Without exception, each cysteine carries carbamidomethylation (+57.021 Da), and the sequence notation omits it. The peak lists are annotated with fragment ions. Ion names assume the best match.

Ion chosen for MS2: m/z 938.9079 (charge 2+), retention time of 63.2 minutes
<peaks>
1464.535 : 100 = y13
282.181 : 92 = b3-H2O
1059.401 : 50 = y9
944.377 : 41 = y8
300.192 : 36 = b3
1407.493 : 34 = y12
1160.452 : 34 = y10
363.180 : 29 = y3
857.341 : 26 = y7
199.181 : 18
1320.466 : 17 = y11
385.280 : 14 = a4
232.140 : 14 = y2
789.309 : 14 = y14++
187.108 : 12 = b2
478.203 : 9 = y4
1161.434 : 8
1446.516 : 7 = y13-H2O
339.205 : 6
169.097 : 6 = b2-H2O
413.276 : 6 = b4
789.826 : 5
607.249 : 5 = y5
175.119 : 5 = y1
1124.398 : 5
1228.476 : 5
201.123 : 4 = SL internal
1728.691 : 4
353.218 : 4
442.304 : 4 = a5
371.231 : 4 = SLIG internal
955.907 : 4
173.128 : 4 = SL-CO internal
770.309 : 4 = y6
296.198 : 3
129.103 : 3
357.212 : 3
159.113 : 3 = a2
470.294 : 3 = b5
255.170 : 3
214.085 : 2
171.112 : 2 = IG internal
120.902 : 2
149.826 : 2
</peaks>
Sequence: VSLIGSCTN[Deamidated]SSYEDMGR
Confidence in the match: 99%
Mods: deamidation on N9
Error: +1.8 ppm
Bonds covered: 15 of 16
Protein match: Aconitate hydratase, mitochondrial (mAcon2, Q8T4D6)
Position in protein: 377-393
Protein's organism: Drosophila melanogaster
Precursor neutral mass: 1875.801 Da
Order not fixed by the main ion series: V1-S2

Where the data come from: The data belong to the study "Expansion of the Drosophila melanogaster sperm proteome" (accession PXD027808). Sample organism: Drosophila melanogaster. The sample: strain: w1118; material: sperm from seminal vesicles; time: 7 days old; medium: cornmeal medium. Enzymatic digestion was performed using trypsin. The mass spectrometer used for acquisition was Q Exactive.